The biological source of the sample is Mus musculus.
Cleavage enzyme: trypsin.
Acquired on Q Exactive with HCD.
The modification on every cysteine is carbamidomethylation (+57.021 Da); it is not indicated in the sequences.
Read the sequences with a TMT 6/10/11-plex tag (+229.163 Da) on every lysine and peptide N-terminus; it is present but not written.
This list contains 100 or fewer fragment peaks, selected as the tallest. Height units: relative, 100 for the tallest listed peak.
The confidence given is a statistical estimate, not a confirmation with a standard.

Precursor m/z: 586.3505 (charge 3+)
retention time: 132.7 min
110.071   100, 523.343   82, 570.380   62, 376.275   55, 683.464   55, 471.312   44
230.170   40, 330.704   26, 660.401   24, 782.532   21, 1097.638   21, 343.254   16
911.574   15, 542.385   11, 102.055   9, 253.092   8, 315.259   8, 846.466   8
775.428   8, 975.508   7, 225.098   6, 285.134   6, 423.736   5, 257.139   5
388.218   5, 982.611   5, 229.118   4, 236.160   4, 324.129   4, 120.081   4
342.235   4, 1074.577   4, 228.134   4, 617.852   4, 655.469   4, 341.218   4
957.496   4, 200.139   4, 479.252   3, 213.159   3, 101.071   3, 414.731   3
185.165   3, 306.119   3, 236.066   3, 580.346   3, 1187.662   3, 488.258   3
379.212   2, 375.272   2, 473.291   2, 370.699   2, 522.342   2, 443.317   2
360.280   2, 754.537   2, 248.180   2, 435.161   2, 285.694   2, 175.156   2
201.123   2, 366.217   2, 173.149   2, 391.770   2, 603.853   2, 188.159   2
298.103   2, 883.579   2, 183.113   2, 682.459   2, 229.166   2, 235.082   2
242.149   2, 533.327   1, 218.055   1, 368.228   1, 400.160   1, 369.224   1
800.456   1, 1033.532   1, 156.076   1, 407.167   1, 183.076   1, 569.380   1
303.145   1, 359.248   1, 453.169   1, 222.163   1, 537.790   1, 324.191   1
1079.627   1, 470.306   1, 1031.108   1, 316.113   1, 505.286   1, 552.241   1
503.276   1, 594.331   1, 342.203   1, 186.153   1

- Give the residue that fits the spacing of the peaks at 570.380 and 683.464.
  Spacing 113.084 -> leucine or isoleucine (L/I), residue mass 113.084.

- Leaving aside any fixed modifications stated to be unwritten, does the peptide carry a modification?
  No modification to report.

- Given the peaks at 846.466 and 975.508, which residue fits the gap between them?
  That is a gap of 129.042, so it matches glutamate (E) (residue mass 129.043).

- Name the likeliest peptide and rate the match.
  1. IQVLVEADHFK, probability 0.99

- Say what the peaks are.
  immonium H at 110.071; y2 at 523.343; b3 at 570.380; y1 at 376.275; b4 at 683.464; b2 at 471.312; tag ion at 230.170; y3²⁺ at 330.704; y3 at 660.401; b5 at 782.532; b8 at 1097.638; b1 at 343.254; b6 at 911.574; a3 at 542.385; immonium E at 102.055; int(DH) at 253.092; a1 at 315.259; y5 at 846.466; y4 at 775.428; y6 at 975.508; int(DH-CO) at 225.098; int(HF) at 285.134; y5²⁺ at 423.736; int(HF-CO) at 257.139; y4²⁺ at 388.218; b7 at 982.611; int(VE) at 229.118; int(ADH) at 324.129; immonium F at 120.081; y7 at 1074.577; int(QV) at 228.134; b9²⁺ at 617.852; a4 at 655.469; int(QVL) at 341.218; y6-H2O at 957.496; int(QV-CO) at 200.139; y6-H2O²⁺ at 479.252; int(VL) at 213.159; immonium Q at 101.071; y5-H2O²⁺ at 414.731; int(VL-CO) at 185.165; precursor-H2O³⁺ at 580.346; y8 at 1187.662; y6²⁺ at 488.258; y4-H2O²⁺ at 379.212; a2 at 443.317; a5 at 754.537; int(VE-CO) at 201.123; int(EAD-H2O) at 298.103; a6 at 883.579; int(DHF) at 400.160; y1-NH3 at 359.248; int(EADH) at 453.169; y7²⁺ at 537.790; int(LVE-H2O) at 324.191; b8-H2O at 1079.627; int(EAD) at 316.113; y8²⁺ at 594.331; int(LVE) at 342.203

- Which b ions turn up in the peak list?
  b1, b2, b3, b4, b5, b6, b7, b8 and b9.

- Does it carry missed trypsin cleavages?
  Zero.